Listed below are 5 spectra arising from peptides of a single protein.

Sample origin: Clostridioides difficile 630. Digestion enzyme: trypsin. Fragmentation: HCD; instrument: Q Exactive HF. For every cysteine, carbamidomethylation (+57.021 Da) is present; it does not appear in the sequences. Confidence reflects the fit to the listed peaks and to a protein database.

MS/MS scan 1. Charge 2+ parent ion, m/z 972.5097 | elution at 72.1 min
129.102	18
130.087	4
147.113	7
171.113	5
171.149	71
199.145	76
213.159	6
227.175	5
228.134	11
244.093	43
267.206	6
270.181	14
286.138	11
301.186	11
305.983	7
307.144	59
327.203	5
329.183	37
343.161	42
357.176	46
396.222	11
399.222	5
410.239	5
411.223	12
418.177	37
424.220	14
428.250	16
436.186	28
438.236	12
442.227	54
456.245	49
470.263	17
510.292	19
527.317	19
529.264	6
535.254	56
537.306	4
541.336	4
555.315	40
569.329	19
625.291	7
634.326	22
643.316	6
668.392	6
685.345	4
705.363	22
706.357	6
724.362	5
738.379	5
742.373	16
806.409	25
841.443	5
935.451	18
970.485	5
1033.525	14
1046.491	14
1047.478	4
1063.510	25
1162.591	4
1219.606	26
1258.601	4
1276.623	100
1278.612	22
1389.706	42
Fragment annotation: 129.102 = y1-H2O, 130.087 = y1-NH3, 147.113 = y1, 171.113 = internal-VA, 171.149 = a2, 199.145 = b2, 227.175 = internal-II, 228.134 = internal-VQ, 244.093 = internal-AGD, 270.181 = b3, 286.138 = internal-GDI, 307.144 = y2, 327.203 = b4, 343.161 = internal-VAGD, 357.176 = internal-VQE, 399.222 = internal-GDII, 418.177 = y3-H2O, 424.220 = b5-H2O, 436.186 = y3, 442.227 = b5, 527.317 = a6, 535.254 = y4, 537.306 = b6-H2O, 555.315 = b6, 634.326 = y5, 668.392 = b7, 705.363 = y6, 806.409 = y7, 935.451 = y8, 1046.491 = y9-NH3, 1063.510 = y9, 1162.591 = y10, 1219.606 = y11, 1258.601 = y12-H2O, 1276.623 = y12, 1389.706 = y13
Top candidate: VVAGDIIGGVQETAVVECK 99%

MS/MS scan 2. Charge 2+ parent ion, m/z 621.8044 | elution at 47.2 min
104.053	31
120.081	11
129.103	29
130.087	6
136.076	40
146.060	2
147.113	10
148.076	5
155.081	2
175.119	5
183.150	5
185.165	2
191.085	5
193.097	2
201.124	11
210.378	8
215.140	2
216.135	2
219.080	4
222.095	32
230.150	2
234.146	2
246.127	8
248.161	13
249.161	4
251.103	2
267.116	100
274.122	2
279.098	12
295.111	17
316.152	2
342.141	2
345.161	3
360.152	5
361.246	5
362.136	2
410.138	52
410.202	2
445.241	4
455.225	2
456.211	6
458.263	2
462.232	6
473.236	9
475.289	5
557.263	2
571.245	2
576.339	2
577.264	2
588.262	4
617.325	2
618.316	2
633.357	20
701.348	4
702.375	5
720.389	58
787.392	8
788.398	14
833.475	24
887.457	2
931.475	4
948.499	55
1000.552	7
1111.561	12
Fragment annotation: 104.053 = Imm-M, 129.103 = y1-H2O, 130.087 = y1-NH3, 136.076 = Imm-Y, 147.113 = y1, 201.124 = internal-IS, 215.140 = internal-IT, 230.150 = y2-H2O, 248.161 = y2, 251.103 = internal-YD-CO, 267.116 = a2, 279.098 = internal-YD, 295.111 = b2, 316.152 = internal-DIS, 360.152 = internal-SGTN, 361.246 = y3, 410.138 = b3, 458.263 = y4-NH3, 475.289 = y4, 576.339 = y5, 633.357 = y6, 702.375 = y7-H2O, 720.389 = y7, 833.475 = y8, 931.475 = y9-NH3, 948.499 = y9, 1111.561 = y10
Top candidate: MYDISGTNITK 99%

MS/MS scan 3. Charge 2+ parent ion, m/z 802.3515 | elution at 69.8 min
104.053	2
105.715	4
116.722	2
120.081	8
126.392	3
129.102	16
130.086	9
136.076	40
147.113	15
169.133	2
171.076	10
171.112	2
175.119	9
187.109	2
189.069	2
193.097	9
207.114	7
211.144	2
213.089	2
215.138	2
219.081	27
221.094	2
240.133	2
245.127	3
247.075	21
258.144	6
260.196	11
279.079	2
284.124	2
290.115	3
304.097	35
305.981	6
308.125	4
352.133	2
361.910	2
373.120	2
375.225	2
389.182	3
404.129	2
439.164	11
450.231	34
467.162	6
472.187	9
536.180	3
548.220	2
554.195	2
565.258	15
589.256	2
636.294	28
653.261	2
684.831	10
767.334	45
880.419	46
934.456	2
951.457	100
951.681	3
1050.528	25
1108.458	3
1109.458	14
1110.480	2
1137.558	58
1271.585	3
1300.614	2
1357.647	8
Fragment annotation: 104.053 = Imm-M, 136.076 = Imm-Y, 171.112 = internal-VA, 175.119 = y1, 187.109 = internal-SV, 189.069 = internal-MG, 193.097 = internal-GY-CO, 219.081 = a2, 221.094 = internal-GY, 240.133 = internal-SVA-H2O, 245.127 = y2-NH3, 247.075 = b2, 258.144 = internal-SVA, 290.115 = internal-GYS-H2O, 304.097 = b3, 308.125 = internal-GYS, 352.133 = internal-MGY, 439.164 = a4, 450.231 = y4, 467.162 = b4, 536.180 = b5-H2O, 554.195 = b5, 565.258 = y5, 636.294 = y6, 653.261 = b6, 767.334 = y7, 880.419 = y8, 951.457 = y9, 1050.528 = y10, 1137.558 = y11, 1300.614 = y12, 1357.647 = y13
Top candidate: DMGYSVALMADSTSR 90%

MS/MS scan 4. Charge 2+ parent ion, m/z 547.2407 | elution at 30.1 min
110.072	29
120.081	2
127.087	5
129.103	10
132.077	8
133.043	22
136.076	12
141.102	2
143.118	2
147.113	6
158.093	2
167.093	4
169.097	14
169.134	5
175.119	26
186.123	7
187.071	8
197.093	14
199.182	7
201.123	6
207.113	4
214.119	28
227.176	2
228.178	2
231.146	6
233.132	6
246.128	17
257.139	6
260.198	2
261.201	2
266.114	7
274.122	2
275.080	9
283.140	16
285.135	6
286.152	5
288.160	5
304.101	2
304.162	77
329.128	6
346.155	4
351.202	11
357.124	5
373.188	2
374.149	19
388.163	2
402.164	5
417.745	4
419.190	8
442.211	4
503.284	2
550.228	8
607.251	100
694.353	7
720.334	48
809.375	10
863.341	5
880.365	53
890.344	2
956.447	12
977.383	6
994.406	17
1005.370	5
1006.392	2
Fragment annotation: 133.043 = Imm-C(cam), 158.093 = y1-NH3, 175.119 = y1, 186.123 = a2, 197.093 = b2-NH3, 214.119 = b2, 246.128 = internal-CL-CO, 274.122 = internal-CL, 275.080 = internal-NC, 286.152 = y2-H2O, 304.162 = y2, 346.155 = a3, 357.124 = b3-NH3, 374.149 = b3, 388.163 = internal-NCL, 402.164 = y3-NH3, 419.190 = y3, 550.228 = y4, 607.251 = y5, 720.334 = y6, 863.341 = y7-NH3, 880.365 = y7, 977.383 = y8-NH3, 994.406 = y8
Top candidate: VNCLGMDER 99%

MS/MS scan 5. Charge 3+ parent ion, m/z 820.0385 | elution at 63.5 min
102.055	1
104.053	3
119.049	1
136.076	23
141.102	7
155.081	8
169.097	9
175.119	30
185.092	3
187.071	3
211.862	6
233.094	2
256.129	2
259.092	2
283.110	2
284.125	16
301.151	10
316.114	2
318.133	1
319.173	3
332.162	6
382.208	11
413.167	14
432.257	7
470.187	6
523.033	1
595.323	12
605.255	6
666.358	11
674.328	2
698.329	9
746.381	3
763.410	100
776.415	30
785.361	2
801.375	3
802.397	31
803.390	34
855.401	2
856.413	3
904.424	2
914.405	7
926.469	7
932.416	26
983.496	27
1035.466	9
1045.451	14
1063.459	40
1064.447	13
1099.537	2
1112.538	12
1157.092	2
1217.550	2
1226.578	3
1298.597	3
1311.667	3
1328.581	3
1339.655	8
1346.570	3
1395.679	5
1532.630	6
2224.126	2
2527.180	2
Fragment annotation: 102.055 = a1, 104.053 = Imm-M, 136.076 = Imm-Y, 141.102 = internal-PA-CO, 155.081 = internal-PG, 169.097 = internal-PA, 175.119 = y1, 187.071 = internal-GE, 233.094 = a2, 259.092 = internal-EE, 284.125 = internal-PGE, 316.114 = internal-GEE, 319.173 = y3, 332.162 = internal-YPA, 382.208 = y7++, 413.167 = internal-PGEE, 432.257 = y4, 470.187 = internal-PGEEG, 595.323 = y5, 666.358 = y6, 674.328 = b6, 698.329 = y13++, 746.381 = y7-NH3, 763.410 = y7, 785.361 = b7-H2O, 904.424 = a8, 914.405 = b8-H2O, 926.469 = y8, 932.416 = b8, 983.496 = y9, 1035.466 = a9, 1045.451 = b9-H2O, 1063.459 = b9, 1112.538 = y10, 1298.597 = y12, 1346.570 = b12, 1532.630 = b14
Top candidate: EMSGRLEEMPGEEGYPAYLGSR 99%

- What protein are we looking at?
  V-type ATP synthase alpha chain (atpA, Q184E7).

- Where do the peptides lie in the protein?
  MYDISGTNITK (94-104), VVAGDIIGGVQETAVVECK (129-147), DMGYSVALMADSTSR (319-333), EMSGRLEEMPGEEGYPAYLGSR (340-361), VNCLGMDER (372-380).

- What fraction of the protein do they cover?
  In residues: 76 of 592, or 13%.